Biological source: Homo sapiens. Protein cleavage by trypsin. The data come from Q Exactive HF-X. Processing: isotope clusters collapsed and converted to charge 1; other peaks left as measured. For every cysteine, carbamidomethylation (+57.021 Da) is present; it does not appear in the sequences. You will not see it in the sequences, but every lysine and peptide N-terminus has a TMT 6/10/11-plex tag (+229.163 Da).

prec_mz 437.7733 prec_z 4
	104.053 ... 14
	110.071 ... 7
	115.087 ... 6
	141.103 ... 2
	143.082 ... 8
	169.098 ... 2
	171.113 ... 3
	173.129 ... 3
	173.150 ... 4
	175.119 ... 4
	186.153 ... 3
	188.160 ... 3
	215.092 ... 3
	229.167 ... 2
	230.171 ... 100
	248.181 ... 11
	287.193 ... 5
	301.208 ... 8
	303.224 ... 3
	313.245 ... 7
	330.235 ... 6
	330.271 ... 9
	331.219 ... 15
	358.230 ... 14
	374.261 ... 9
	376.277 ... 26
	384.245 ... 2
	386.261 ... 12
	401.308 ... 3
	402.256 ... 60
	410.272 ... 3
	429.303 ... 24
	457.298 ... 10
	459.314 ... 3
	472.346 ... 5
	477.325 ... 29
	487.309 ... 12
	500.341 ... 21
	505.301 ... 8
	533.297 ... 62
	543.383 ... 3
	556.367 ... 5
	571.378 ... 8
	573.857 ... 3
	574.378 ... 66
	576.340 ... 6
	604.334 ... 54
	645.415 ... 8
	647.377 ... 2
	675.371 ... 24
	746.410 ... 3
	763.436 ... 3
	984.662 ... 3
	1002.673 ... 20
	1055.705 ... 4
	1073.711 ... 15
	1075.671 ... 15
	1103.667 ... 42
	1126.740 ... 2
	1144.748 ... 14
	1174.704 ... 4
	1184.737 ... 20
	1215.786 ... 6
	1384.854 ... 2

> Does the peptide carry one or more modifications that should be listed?
Modifications to report: none.

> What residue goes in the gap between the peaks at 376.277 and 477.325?
For a gap of 101.048, the match is threonine (T), with residue mass 101.048.

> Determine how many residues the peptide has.
Residues: 11.

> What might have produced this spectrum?
  TAMAAAKAPTK | very high

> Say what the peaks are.
* 104.05 = imm M
* 115.09 = internal AA-CO
* 141.10 = internal AP-CO
* 143.08 = internal AA
* 169.10 = internal AP
* 230.17 = tag ion
* 303.22 = a1
* 331.22 = b1
* 374.26 = a2
* 376.28 = y1
* 384.25 = b2-H2O
* 401.31 = internal AK-CO
* 402.26 = b2
* 429.30 = internal AK
* 459.31 = y2-H2O
* 477.33 = y2
* 500.34 = internal AAK
* 505.30 = a3
* 533.30 = b3
* 556.37 = y3-H2O
* 571.38 = internal AAAK
* 574.38 = y3
* 576.34 = a4
* 604.33 = b4
* 645.42 = y4
* 647.38 = a5
* 675.37 = b5
* 746.41 = b6
* 984.66 = y5-H2O
* 1002.67 = y5
* 1055.71 = y6-H2O
* 1073.71 = y6
* 1075.67 = a7
* 1103.67 = b7
* 1126.74 = y7-H2O
* 1144.75 = y7
* 1174.70 = b8
* 1215.79 = y8